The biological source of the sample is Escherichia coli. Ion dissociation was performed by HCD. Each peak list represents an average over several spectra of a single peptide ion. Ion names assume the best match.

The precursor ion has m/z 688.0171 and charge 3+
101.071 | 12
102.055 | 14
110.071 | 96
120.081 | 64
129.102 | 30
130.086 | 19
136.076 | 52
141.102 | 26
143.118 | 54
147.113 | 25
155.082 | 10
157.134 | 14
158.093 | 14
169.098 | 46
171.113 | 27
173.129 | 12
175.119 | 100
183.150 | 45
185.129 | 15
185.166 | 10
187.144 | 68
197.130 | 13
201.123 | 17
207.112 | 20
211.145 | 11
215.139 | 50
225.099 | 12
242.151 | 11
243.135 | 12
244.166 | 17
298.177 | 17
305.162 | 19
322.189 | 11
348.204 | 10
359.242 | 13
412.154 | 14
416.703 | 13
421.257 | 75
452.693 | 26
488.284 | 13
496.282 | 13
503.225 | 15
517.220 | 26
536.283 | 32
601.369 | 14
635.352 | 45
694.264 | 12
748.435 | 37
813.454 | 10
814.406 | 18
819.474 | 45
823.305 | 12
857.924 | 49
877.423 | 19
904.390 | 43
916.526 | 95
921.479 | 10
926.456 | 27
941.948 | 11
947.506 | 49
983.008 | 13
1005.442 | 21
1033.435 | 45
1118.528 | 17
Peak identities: 175.119: y1, 322.189: y2, 421.257: y3, 536.283: y4, 635.352: y5, 748.435: y6, 819.474: y7, 916.526: y8, 814.406: y14^2, 857.924: y15^2, 926.456: y16^2, 211.145: b2, 348.204: b3, 904.390: b8, 1033.435: b9, 517.220: b9^2, 158.093: y1-NH3, 305.162: y2-NH3, 183.150: a2, 1005.442: a9, 141.102: int PA-CO, 157.134: int AI-CO, 169.098: int PA, 185.129: int AI, 215.139: int EI-CO, 225.099: int HS, 243.135: int EI, 496.282: int PAIVD, 102.055: E immonium, 110.071: H immonium, 120.081: F immonium
Peptide candidates:
1) PLHSAFNDEIPAIVDVFR, carrying a sodium ion in place of a proton (+21.982 Da) at an undetermined site [99%]
Species: Escherichia coli